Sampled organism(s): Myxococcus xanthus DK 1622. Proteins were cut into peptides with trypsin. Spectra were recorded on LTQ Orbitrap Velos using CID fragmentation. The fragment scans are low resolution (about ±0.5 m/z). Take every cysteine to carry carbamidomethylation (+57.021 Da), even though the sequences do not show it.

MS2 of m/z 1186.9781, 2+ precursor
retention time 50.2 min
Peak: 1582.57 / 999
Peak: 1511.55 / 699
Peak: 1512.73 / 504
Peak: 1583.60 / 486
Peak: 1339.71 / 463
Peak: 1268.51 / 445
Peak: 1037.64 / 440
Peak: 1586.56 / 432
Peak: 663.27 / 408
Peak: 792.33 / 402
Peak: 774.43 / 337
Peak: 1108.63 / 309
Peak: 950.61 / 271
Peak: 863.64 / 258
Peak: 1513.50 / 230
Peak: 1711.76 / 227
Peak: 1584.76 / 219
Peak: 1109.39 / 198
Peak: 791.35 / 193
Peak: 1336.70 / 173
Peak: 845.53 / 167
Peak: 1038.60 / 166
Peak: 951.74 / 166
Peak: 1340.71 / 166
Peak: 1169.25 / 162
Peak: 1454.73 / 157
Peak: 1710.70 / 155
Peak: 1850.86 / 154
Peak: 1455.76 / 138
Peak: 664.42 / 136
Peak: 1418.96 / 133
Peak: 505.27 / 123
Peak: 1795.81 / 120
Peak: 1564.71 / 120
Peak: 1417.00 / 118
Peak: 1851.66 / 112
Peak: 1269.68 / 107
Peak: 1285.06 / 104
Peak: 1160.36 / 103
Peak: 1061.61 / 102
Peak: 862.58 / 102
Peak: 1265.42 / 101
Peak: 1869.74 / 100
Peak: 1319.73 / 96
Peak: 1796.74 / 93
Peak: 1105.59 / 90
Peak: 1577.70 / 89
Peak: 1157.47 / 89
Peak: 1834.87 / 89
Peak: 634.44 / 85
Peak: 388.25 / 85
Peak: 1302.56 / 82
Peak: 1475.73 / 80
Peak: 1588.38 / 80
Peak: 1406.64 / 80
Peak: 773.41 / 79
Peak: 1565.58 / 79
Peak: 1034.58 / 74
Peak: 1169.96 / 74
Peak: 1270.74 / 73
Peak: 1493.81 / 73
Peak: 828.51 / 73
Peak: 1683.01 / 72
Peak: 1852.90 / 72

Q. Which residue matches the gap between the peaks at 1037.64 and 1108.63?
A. The interval measures 70.99 and matches alanine (A), residue mass 71.04.

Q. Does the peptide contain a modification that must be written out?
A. Nope.

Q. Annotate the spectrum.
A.
505.27 y4
663.27 y6
664.42 y6 iso1
773.41 b7-H2O
774.43 b7-NH3 or y7-H2O
791.35 b7
792.33 y7
845.53 b8-NH3 or y8-H2O
862.58 b8
863.64 y8
950.61 y9
951.74 y9 iso1
1034.58 b10
1037.64 y10
1038.60 y10 iso1
1105.59 b11
1108.63 y11
1265.42 b12
1268.51 y12
1269.68 y12 iso1
1336.70 b13
1339.71 y13
1340.71 y13 iso1
1406.64 b14-NH3
1454.73 y14
1455.76 y14 iso1
1511.55 y15
1512.73 y15 iso1
1564.71 b16-NH3 or y16-H2O
1582.57 y16
1583.60 y16 iso1
1710.70 b17
1795.81 y18
1796.74 y18 iso1
1850.86 b19-H2O
1851.66 b19-H2O iso1

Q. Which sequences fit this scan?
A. CDTSNNVAGDACASSAEGTGLCR
Confidence: very high

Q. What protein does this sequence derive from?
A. Lipoprotein (MXAN_3274, Q1D7A0), residues 71 to 93.

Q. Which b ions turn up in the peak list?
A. b7, b8, b10, b11, b12, b13 and b17.